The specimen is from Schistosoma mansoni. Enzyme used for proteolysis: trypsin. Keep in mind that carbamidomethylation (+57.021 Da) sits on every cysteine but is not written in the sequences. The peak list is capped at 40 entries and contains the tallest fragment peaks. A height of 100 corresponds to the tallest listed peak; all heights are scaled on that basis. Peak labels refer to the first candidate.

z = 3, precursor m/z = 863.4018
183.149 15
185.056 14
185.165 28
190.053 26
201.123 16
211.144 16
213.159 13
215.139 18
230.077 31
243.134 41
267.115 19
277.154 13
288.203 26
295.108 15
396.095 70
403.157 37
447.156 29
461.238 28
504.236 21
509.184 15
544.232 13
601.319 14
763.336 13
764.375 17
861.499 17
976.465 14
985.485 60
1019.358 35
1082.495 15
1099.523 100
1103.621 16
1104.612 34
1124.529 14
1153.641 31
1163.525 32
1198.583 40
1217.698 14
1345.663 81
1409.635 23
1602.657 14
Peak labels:
- 1099.523: y10-CH4SO+
- 1345.663: y12-CH4SO+
- 985.485: y9-CH4SO+
- 1163.525: y10+
- 230.077: b2+
- 288.203: y2+
- 544.232: b5+
Leading candidate: DNSNLYMVLEFVNGGEM[+15.9949]FSHLR, low; alternatively DNSNLYM[+15.9949]VLEFVNGGEMFSHLR, very low